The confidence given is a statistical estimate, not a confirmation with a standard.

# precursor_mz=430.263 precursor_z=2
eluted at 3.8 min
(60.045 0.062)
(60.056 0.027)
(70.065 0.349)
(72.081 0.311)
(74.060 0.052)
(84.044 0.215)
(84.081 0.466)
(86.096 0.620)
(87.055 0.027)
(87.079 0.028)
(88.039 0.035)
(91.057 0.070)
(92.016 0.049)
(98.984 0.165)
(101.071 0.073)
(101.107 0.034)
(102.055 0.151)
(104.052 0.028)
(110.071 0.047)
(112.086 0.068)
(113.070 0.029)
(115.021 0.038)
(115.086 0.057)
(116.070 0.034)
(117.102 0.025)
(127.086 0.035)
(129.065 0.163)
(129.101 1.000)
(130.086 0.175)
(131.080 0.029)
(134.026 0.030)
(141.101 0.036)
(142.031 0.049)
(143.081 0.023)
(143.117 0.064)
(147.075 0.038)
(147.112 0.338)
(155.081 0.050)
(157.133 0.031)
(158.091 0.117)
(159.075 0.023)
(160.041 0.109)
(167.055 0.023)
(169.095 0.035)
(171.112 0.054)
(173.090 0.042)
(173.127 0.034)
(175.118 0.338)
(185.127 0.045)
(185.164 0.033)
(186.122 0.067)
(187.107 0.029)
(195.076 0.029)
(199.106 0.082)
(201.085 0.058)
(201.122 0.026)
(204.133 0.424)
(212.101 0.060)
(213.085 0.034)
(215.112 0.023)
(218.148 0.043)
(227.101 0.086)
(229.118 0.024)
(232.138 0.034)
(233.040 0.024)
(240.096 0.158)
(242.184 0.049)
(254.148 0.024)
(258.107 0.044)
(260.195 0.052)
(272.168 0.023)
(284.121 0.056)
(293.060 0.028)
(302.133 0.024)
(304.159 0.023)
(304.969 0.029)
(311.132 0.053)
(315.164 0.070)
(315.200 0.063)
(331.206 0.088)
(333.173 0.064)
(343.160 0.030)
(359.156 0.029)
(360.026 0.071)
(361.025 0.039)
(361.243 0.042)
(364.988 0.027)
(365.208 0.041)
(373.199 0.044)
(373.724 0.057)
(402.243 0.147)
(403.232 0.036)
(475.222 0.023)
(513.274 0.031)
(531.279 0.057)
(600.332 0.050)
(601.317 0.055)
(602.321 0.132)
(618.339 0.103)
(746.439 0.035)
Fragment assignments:
74.060,immonium T
84.044,immonium E-18
84.081,immonium K-17
86.096,immonium L/I
101.071,immonium Q
101.107,immonium K
102.055,immonium E
129.101,y1-18
130.086,y1-17
147.112,y1
242.184,b2
260.195,y2
361.243,y3
365.208,y6-17^2+
373.724,y6^2+
600.332,b5
601.317,y5-17
618.339,y5
746.439,y6
Assignment: LKQETLK
Certainty: 95%
Modified residues: none
Intensity explained: 40%
Backbone bonds with an ion: 5 of 6
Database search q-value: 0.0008
Species: Nitrospira moscoviensis

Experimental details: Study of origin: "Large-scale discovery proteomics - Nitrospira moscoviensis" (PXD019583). The sample was taken from Nitrospira moscoviensis. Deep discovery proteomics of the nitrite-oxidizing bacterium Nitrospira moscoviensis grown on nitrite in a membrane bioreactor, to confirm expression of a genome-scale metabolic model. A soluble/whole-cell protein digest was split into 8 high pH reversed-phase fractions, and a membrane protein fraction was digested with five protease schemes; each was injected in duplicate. Conditions of this sample: run type: fraction series; strain: M-1; genome: NZ_CP011801.1; material: cells; medium: NOB mineral salts medium with nitrite; setting: membrane bioreactor, steady state; extract: soluble protein fraction, high pH reversed-phase fractionated; fraction: high pH fraction 1. Proteins were cut into peptides with trypsin. For these measurements the instrument was Q Exactive.